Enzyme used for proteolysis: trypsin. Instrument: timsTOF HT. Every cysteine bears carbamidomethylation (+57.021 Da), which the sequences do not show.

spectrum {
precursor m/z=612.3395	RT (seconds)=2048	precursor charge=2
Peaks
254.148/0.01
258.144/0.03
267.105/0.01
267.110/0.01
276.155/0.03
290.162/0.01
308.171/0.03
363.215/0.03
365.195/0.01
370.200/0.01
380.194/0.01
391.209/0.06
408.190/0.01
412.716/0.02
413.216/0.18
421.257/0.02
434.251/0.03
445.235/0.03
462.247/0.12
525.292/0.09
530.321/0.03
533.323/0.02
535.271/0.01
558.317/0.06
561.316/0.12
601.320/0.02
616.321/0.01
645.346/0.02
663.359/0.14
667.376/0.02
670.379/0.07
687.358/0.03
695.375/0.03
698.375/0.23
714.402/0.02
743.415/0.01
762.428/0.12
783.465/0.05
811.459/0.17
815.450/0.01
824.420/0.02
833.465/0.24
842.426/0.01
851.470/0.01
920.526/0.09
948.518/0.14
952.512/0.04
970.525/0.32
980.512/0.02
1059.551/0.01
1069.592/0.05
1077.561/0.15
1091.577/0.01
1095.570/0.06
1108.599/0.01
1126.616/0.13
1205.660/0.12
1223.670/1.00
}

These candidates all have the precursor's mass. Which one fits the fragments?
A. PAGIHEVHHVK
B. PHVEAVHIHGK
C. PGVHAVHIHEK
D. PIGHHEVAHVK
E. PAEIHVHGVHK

Select C (PGVHAVHIHEK).

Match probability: 0.99
Assigned peaks:
mz,ion
254.148,b3
258.144,y2-H2O
267.110,HE internal
276.155,y2
308.171,VHA internal
363.215,a4
365.195,GVHA internal
380.194,IHE internal
391.209,b4
413.216,y3
421.257,AVHI internal
434.251,a5
445.235,HAVH internal
462.247,b5
533.323,a6
561.316,b6
645.346,y5-H2O
663.359,y5
670.379,a7
698.375,b7
762.428,y6
783.465,a8
811.459,b8
815.450,y7-H2O
833.465,y7
920.526,a9
948.518,b9
952.512,y8-H2O
970.525,y8
1059.551,b10-H2O
1069.592,y9
1077.561,b10
1108.599,y10-H2O
1126.616,y10
1223.670,precursor